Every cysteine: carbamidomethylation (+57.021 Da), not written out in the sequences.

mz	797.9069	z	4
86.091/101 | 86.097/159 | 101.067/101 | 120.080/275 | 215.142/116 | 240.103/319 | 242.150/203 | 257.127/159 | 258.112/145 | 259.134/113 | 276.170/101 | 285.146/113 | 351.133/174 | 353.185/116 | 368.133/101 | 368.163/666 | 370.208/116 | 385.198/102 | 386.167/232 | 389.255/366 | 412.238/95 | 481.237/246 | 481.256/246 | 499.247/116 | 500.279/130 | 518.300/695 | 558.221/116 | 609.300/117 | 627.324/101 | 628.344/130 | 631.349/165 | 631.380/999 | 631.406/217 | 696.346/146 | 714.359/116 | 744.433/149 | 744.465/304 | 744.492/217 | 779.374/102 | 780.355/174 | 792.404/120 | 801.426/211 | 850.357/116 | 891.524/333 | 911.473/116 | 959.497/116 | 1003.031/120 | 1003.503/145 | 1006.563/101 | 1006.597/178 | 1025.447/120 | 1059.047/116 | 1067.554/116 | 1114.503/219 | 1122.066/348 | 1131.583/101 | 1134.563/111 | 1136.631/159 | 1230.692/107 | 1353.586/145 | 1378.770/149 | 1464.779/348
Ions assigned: 276.170 (y2+ +TR) | 389.255 (y3+ +L) | 518.300 (y4+ +E) | 631.380 (y5+ +L) | 744.465 (y6+ +L) | 891.524 (y7+ +F) | 1006.563 (y8+ +D) | 1464.779 (y12+) | 801.426 (y13++ +H) | 1003.031 (y17++) | 258.112 (b2+ +EQ) | 386.167 (b3+ +Q) | 499.247 (b4+ +L) | 627.324 (b5+ +Q) | 714.359 (b6+ +S) | 500.279 (y4-H2O+) | 1230.692 (y10-H2O+) | 792.404 (y13-H2O++) | 1122.066 (y19-H2O++) | 240.103 (b2-H2O+) | 368.163 (b3-H2O+) | 481.237 (b4-H2O+) | 609.300 (b5-H2O+) | 696.346 (b6-H2O+) | 215.142 (internal TL) | 242.150 (internal QL) | 257.127 (internal QQ) | 86.097 (imm. L/I) | 120.080 (imm. F)
Possible sequences: {"EQQLQSTLQQAQGFHSEIEDFLLELTR": "very likely, 90%"}
Modified residues: none | Molecular formula: C139H218N38O48 | Theoretical neutral mass: 3187.5786 Da | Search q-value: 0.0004 | Source protein: Microtubule-actin cross-linking factor 1, isoforms 6/7 (MACF1, O94854) | Location: 2451-2477 | Organism: Homo sapiens | Neutral mass: 3187.598 Da | Order taken from the database: E1-Q2, T7-Q10, A11-F14, S16-E19, T26-R27

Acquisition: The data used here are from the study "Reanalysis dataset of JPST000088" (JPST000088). Taxon: Homo sapiens. enzyme=trypsin. MS instrument: TripleTOF 5600.